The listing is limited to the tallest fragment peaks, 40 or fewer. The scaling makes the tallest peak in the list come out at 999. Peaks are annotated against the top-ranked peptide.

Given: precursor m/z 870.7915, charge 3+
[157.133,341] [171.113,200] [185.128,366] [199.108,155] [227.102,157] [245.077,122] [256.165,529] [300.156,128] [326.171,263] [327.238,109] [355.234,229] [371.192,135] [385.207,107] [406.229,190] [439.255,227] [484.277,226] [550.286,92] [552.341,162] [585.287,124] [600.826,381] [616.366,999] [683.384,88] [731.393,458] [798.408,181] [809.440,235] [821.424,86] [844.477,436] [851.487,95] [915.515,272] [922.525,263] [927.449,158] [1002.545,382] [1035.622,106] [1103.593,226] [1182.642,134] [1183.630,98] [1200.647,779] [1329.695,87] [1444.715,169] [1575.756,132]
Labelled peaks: y4 = 406.229; y6 +PI = 616.366; y7 +D = 731.393; y8 +L = 844.477; y9 +A = 915.515; y10 +S = 1002.545; y11 +T = 1103.593; y12 +P = 1200.647; y12^2 = 600.826; y13 +E = 1329.695; y14 +D = 1444.715; y15 +M = 1575.756; b2 +AI = 185.128; b3 +A = 256.165; b4 +V = 355.234; b5 +E = 484.277; b8 +PEV = 809.440; b9 +L = 922.525; y12-H2O = 1182.642; y12-NH3 = 1183.630; a2 = 157.133; a4 = 327.238; internal AV = 171.113; internal PT = 199.108; internal EP = 227.102; internal DE = 245.077; internal AVE = 300.156; internal VEP = 326.171; internal PEVL = 439.255; internal PEVLL = 552.341; internal PTSALD = 585.287; internal PEVLLM = 683.384
Shortlist:
1) AIAVEPEVLLMDEPTSALDPISTAK - 99%
Modifications: none; Chemical formula: C115H192N26O40S; Precursor mass error: +0.6 ppm; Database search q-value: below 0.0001; Protein match: Phosphate import ATP-binding protein PstB (pstB, O67154); Taxon: Aquifex aeolicus; Neutral mass: 2609.353 Da; Order not shown by the fragments: A1-I2, P6-V8, P20-I21, S22-K25

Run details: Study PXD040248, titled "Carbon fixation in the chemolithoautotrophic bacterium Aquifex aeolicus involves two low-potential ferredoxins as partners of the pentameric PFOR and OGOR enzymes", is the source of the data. Derived from Aquifex aeolicus. Conditions of this sample: strain: VF5; material: cells; medium: SME mineral medium with thiosulfate under H2/CO2; time: late exponential phase; extract: total protein extract (5% SDS), S-Trap digestion. Cleaved with trypsin. Instrument: Q Exactive; fragmentation: HCD.